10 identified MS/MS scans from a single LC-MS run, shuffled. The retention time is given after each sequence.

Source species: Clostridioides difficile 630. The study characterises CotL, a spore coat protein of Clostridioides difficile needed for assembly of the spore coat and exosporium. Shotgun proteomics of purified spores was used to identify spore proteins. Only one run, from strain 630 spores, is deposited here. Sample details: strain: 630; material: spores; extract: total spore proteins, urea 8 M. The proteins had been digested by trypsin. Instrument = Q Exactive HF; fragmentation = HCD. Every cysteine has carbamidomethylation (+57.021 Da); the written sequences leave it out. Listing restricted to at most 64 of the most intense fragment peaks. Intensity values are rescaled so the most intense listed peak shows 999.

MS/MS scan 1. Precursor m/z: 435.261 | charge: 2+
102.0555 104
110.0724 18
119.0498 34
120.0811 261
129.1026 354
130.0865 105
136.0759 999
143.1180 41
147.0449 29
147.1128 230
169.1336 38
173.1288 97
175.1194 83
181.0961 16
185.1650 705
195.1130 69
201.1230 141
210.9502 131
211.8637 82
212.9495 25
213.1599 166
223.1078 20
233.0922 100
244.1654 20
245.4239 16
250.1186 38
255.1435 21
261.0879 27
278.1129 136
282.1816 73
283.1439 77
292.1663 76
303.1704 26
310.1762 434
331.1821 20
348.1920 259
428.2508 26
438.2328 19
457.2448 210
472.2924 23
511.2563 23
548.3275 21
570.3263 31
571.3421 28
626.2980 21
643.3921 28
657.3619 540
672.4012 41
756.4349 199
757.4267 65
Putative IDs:
* IVSLFYK [99%]
Fragment assignments:
120.0811,F immonium
129.1026,y1-H2O
130.0865,y1-NH3
136.0759,Y immonium
147.1128,y1
173.1288,SL-CO internal
185.1650,a2
201.1230,SL internal
213.1599,b2
282.1816,b3-H2O
292.1663,y2-H2O
310.1762,y2
348.1920,SLF internal
457.2448,y3
511.2563,SLFY internal
570.3263,y4
657.3619,y5
756.4349,y6
Recorded at 62.3 min

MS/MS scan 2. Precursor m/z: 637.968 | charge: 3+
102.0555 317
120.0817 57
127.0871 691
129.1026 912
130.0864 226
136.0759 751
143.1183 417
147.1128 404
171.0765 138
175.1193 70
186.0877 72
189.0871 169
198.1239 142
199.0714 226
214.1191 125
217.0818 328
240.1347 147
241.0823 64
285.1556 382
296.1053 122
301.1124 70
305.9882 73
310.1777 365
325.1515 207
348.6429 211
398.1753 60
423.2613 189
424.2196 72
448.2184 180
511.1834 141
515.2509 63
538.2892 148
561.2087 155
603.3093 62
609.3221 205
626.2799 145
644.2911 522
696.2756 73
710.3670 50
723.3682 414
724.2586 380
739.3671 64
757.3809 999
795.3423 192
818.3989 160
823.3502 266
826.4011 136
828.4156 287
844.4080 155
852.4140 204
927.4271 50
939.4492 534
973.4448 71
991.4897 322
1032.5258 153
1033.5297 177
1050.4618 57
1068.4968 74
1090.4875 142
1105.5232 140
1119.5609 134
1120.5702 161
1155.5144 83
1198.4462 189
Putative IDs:
* KQEEELSESENADIYK [99%]
Fragment assignments:
102.0555,E immonium
129.1026,y1-H2O
130.0864,y1-NH3
136.0759,Y immonium
147.1128,y1
186.0877,NA internal
189.0871,SE-CO internal
199.0714,SE-H2O internal
217.0818,SE internal
240.1347,b2-NH3
310.1777,y2
423.2613,y3
515.2509,b4
538.2892,y4
609.3221,y5
626.2799,b5-H2O
644.2911,b5
723.3682,y6
739.3671,b6-H2O
757.3809,b6
826.4011,b7-H2O
844.4080,b7
852.4140,y7
939.4492,y8
973.4448,b8
1050.4618,y9-H2O
1068.4968,y9
1155.5144,y10
Recorded at 33.3 min

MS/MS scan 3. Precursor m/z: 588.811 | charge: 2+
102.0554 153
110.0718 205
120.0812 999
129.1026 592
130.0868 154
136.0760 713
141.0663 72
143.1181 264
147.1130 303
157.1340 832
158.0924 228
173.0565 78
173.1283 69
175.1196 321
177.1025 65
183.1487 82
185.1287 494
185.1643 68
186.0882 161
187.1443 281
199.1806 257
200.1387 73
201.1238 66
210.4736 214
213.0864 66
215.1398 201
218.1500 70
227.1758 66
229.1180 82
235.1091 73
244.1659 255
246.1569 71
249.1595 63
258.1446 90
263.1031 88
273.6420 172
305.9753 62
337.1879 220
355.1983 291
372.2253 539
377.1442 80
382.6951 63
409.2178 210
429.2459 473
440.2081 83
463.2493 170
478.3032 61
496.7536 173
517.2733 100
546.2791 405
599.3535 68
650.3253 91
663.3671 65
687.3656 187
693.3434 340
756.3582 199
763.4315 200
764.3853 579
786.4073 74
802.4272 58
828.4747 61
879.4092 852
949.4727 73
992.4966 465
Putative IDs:
* ALLDAFHYAR [99%]
Fragment assignments:
110.0718,H immonium
120.0812,F immonium
136.0760,Y immonium
157.1340,a2
158.0924,y1-NH3
175.1196,y1
185.1287,b2
199.1806,LL-CO internal
201.1238,LD-CO internal
227.1758,LL internal
229.1180,LD internal
235.1091,YA internal
246.1569,y2
382.6951,y6++
409.2178,y3
440.2081,y7++
496.7536,y8++
546.2791,y4
693.3434,y5
764.3853,y6
879.4092,y7
992.4966,y8
Recorded at 62.8 min

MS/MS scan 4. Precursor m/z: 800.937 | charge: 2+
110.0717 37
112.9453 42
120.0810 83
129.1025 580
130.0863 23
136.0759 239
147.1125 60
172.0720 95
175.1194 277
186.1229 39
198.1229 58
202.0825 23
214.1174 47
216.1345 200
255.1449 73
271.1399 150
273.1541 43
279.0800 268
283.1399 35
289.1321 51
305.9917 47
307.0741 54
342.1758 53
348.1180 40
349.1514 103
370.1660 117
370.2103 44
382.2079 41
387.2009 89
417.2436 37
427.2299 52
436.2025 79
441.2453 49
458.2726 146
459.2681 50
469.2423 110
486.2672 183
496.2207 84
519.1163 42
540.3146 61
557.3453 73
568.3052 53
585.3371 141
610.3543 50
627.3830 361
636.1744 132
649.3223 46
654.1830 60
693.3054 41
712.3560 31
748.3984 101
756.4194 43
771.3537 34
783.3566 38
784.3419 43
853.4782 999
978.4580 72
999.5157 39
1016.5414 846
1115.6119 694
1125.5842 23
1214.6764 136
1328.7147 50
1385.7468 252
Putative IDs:
* SKGNVVYPEPIIER [99%]
Fragment assignments:
136.0759,Y immonium
172.0720,GN internal
175.1194,y1
186.1229,KG internal
198.1229,b2-H2O
214.1174,NV internal
216.1345,b2
255.1449,b3-H2O
271.1399,GNV internal
273.1541,b3
370.2103,GNVV internal
387.2009,b4
417.2436,y3
458.2726,a5
469.2423,b5-NH3
486.2672,b5
568.3052,b6-NH3
585.3371,b6
610.3543,y5-NH3
627.3830,y5
748.3984,b7
756.4194,y6
853.4782,y7
999.5157,y8-NH3
1016.5414,y8
1115.6119,y9
1214.6764,y10
1328.7147,y11
1385.7468,y12
Recorded at 49.5 min

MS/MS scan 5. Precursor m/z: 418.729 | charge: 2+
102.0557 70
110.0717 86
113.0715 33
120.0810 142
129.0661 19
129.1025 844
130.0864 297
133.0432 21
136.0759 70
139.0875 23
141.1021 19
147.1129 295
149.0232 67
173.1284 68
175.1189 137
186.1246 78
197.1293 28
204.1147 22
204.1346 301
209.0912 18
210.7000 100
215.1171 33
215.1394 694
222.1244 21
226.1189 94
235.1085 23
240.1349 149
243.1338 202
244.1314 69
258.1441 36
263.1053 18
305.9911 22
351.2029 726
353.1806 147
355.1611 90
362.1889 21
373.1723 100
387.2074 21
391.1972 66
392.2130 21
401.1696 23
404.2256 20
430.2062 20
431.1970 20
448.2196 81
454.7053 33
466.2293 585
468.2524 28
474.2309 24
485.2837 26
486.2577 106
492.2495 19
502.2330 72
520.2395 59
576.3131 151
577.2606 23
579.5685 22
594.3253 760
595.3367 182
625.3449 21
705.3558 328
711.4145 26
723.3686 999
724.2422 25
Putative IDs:
* IEKDFGK [99%]
Fragment assignments:
102.0557,E immonium
120.0810,F immonium
129.1025,y1-H2O
130.0864,y1-NH3
147.1129,y1
186.1246,y2-H2O
204.1346,y2
215.1394,a2
235.1085,DF-CO internal
240.1349,EK-H2O internal
243.1338,b2
244.1314,KD internal
258.1441,EK internal
263.1053,DF internal
351.2029,y3
353.1806,y6-H2O++
355.1611,EKD-H2O internal
362.1889,y6++
373.1723,EKD internal
391.1972,KDF internal
448.2196,y4-H2O
466.2293,y4
486.2577,b4
520.2395,EKDF internal
576.3131,y5-H2O
594.3253,y5
705.3558,y6-H2O
723.3686,y6
Recorded at 16.5 min

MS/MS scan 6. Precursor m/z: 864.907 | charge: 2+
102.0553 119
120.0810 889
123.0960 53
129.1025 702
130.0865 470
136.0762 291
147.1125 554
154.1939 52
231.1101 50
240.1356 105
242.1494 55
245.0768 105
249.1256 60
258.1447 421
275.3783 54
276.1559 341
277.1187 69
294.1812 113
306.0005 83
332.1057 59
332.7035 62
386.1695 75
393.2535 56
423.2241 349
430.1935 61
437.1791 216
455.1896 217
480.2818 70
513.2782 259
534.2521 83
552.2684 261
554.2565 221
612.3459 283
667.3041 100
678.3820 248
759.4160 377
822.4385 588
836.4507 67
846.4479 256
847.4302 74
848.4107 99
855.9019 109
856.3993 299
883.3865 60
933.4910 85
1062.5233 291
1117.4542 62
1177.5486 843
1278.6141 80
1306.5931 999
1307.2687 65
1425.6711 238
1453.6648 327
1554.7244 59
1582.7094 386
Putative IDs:
* RLNEVFSSEDEFEK [99%]
Fragment assignments:
102.0553,E immonium
120.0810,F immonium
129.1025,y1-H2O
130.0865,y1-NH3
147.1125,y1
245.0768,ED internal
249.1256,EF-CO internal
258.1447,y2-H2O
276.1559,y2
277.1187,EF internal
423.2241,y3
513.2782,b4
534.2521,y4-H2O
552.2684,y4
612.3459,b5
759.4160,b6
846.4479,b7
855.9019,p-H2O++
856.3993,p-NH3++
933.4910,b8
1062.5233,b9
1177.5486,b10
1306.5931,b11
1425.6711,a12
1453.6648,b12
1582.7094,b13
Recorded at 49.9 min

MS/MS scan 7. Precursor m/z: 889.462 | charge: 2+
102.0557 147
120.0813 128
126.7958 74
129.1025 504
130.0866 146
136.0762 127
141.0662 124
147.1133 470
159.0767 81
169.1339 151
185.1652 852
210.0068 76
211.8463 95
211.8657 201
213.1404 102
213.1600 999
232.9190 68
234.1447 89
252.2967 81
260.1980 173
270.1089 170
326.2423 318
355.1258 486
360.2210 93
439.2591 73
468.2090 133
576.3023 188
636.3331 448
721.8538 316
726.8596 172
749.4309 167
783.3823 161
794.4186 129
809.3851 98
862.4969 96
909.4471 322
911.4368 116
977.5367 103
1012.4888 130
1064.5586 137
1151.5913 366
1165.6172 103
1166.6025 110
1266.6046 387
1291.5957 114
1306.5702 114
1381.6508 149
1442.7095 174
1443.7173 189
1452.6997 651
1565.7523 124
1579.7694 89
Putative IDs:
* IVLADDNKDFCQVLK [99%]
Fragment assignments:
120.0813,F immonium
129.1025,y1-H2O
130.0866,y1-NH3
147.1133,y1
185.1652,a2
213.1600,b2
260.1980,y2
326.2423,b3
576.3023,y9++
783.3823,y13++
794.4186,y6
909.4471,y7
1151.5913,y9
1266.6046,y10
1291.5957,b11
1381.6508,y11
1452.6997,y12
1565.7523,y13
Recorded at 65.3 min

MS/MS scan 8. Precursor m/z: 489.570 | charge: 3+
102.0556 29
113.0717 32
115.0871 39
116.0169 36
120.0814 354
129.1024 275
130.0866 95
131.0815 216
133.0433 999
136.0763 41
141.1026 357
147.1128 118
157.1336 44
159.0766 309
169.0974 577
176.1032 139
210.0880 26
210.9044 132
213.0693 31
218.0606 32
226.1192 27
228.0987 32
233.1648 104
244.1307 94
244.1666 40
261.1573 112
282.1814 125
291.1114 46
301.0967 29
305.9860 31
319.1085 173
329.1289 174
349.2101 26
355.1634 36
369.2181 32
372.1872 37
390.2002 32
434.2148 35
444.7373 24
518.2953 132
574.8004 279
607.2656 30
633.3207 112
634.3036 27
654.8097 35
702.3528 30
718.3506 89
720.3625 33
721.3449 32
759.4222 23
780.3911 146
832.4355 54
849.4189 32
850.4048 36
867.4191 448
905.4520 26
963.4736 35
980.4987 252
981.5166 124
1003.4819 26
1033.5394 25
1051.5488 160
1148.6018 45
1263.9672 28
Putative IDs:
* TGCPALSFDKENK [99%]
Fragment assignments:
102.0556,E immonium
120.0814,F immonium
129.1024,y1-H2O
130.0866,y1-NH3
131.0815,y2++
133.0433,C(cam) immonium
141.1026,PA-CO internal
147.1128,y1
159.0766,b2
169.0974,PA internal
218.0606,GC internal
244.1307,y2-NH3
261.1573,y2
282.1814,PAL internal
291.1114,a3
301.0967,b3-H2O
319.1085,b3
329.1289,CPA internal
372.1872,y3-H2O
390.2002,y3
434.2148,y7++
518.2953,y4
574.8004,y10++
633.3207,y5
654.8097,y11++
780.3911,y6
849.4189,y7-H2O
850.4048,y7-NH3
867.4191,y7
963.4736,y8-NH3
980.4987,y8
1033.5394,y9-H2O
1051.5488,y9
1148.6018,y10
Recorded at 35.2 min

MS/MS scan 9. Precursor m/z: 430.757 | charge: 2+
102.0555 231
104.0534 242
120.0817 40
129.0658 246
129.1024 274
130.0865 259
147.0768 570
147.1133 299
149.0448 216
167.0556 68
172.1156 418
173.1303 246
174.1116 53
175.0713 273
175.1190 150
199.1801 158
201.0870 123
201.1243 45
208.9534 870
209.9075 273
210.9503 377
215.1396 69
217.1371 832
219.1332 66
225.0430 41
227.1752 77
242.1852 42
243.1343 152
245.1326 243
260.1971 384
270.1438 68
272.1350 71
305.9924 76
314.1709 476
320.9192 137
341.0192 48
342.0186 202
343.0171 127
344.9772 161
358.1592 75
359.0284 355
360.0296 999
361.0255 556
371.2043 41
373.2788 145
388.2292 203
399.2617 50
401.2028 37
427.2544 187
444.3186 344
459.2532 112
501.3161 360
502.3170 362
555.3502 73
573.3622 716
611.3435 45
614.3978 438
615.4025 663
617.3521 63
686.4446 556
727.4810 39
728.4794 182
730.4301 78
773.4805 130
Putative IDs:
* SSIEALLK [99%]
Fragment assignments:
102.0555,E immonium
129.1024,y1-H2O
130.0865,y1-NH3
147.0768,a2
147.1133,y1
175.0713,b2
242.1852,y2-H2O
260.1971,y2
270.1438,b3-H2O
314.1709,IEA internal
373.2788,y3
401.2028,SIEA internal
427.2544,IEAL internal
444.3186,y4
555.3502,y5-H2O
573.3622,y5
686.4446,y6
773.4805,y7
Recorded at 57.6 min

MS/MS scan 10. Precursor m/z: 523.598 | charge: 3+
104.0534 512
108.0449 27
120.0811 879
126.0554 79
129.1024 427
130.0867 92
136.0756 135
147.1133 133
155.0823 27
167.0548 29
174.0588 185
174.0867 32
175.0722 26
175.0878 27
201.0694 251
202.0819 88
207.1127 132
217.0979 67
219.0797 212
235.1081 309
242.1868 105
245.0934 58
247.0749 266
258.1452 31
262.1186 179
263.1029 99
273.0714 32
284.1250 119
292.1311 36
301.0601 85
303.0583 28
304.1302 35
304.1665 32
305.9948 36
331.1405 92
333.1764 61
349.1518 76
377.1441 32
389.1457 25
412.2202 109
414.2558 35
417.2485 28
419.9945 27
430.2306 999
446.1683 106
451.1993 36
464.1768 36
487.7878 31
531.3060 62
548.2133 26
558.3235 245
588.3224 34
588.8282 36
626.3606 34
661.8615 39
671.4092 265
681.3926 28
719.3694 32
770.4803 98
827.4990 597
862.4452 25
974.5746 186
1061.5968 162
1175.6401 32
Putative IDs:
* MDFNSFGVLKPGEK [99%]
Fragment assignments:
104.0534,M immonium
120.0811,F immonium
129.1024,y1-H2O
130.0867,y1-NH3
147.1133,y1
155.0823,PG internal
174.0867,NS-CO internal
202.0819,NS internal
207.1127,SF-CO internal
217.0979,SF-H2O internal
219.0797,a2
235.1081,SF internal
242.1868,LK internal
247.0749,b2
258.1452,y2-H2O
262.1186,FN internal
263.1029,DF internal
284.1250,PGE internal
292.1311,SFG internal
304.1665,FGV internal
331.1405,FNS-H2O internal
333.1764,y3
349.1518,FNS internal
377.1441,DFN internal
412.2202,y4-H2O
414.2558,y8++
417.2485,FGVL internal
430.2306,y4
464.1768,DFNS internal
487.7878,y9++
531.3060,y10++
558.3235,y5
588.3224,y11++
588.8282,y11++ M+1
661.8615,y12++
671.4092,y6
719.3694,y13++
770.4803,y7
827.4990,y8
974.5746,y9
1061.5968,y10
1175.6401,y11
Recorded at 67.4 min